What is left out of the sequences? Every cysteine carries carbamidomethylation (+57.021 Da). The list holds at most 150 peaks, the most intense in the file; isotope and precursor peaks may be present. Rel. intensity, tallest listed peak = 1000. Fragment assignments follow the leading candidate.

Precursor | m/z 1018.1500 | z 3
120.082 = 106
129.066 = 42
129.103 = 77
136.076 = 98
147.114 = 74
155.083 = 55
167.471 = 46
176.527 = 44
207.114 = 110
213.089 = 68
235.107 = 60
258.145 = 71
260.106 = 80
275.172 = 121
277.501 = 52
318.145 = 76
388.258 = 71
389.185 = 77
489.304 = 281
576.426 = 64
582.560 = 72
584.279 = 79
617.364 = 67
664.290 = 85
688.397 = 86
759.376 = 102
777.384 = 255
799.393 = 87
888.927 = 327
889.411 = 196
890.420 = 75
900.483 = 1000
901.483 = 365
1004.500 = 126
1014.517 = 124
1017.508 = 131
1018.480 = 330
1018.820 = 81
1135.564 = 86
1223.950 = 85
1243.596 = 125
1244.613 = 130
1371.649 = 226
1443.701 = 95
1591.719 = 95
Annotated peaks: y1 (147.114), y2 (275.172), y3 (388.258), y4 (489.304), y5 (617.364), y6 (688.397), y8 (900.483), y9 (1014.517), y11 (1243.596), y12 (1371.649), b2 (235.107), b6 (664.290), b7 (777.384), b9 (1004.500), b10 (1135.564), y1-H2O (129.103), y2-NH3 (258.145), b3-H2O (318.145), b4-H2O (389.185), b7-H2O (759.376), a2 (207.114), PD internal (213.089), MQ internal (260.106), F immonium (120.082), y8 isotope (901.483)
Possible identities:
1) SFTAEQLQVMQAQ[+0.9840]FAQDNNPDAQTLQK	45%
2) SFTAEQLQVMQ[+0.9840]AQFAQDNNPDAQTLQK	35%
3) SFTAEQLQVMQAQFAQDNNPDAQTLQK isolated at M+1	15%
Taxon: Homo sapiens

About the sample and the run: Sample source (organism): Homo sapiens. Fragmented by HCD.